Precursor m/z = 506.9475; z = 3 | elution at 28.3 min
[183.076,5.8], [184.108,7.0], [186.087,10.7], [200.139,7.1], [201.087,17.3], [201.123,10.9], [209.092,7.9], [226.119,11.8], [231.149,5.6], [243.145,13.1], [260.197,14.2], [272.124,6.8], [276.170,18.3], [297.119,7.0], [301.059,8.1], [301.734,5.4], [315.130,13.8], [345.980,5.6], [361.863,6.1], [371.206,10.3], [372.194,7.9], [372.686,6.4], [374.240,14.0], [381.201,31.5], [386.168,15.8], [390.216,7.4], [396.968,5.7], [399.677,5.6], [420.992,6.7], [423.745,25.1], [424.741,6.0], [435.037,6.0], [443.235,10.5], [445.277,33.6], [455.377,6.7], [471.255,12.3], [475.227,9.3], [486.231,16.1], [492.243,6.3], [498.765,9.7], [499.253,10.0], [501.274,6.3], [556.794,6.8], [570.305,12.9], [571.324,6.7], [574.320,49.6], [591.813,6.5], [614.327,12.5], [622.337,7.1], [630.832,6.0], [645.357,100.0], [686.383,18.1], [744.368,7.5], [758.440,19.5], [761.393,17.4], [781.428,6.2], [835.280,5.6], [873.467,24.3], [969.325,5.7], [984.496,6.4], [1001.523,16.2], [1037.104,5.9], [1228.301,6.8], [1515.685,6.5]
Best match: FKNKQDIAEANIK
Certainty: firm, 99%
Mods: none; Formula: C67H111N19O21; Calculated mass: 1517.8202 Da; Matched intensity: 64%; Bond coverage: 11 of 12; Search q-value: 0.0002; Protein match: Alpha oxoglutarate ferredoxin oxidoreductase, alpha subunit (CT0163, Q8KG07); Organism: Chlorobaculum tepidum
Explained peaks: {"183.076": "int(AE-H2O)", "186.087": "int(AN)", "201.087": "int(AE)", "243.145": "int(KN)", "260.197": "y2", "272.124": "int(AEA)", "276.170": "b2", "297.119": "int(EAN-H2O)", "315.130": "int(EAN)", "371.206": "int(NKQ)", "372.194": "b6-H2O^2", "372.686": "b6-NH3^2", "374.240": "y3", "381.201": "b6^2", "386.168": "int(AEAN)", "390.216": "b3", "445.277": "y4", "486.231": "int(NKQD)", "574.320": "y5", "622.337": "y11^2", "645.357": "y6", "686.383": "y12^2", "744.368": "b6-NH3", "758.440": "y7", "761.393": "b6", "873.467": "y8", "984.496": "y9-NH3", "1001.523": "y9"}

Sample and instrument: This one is from Chlorobaculum tepidum TLS. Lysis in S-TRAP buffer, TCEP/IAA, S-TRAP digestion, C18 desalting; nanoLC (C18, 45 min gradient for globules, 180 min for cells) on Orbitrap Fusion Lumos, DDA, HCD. Experimental condition: material: extracellular sulfur globules; time: 40 hours post incubation. Peptides were generated by digestion with trypsin. Peptides were fragmented with HCD.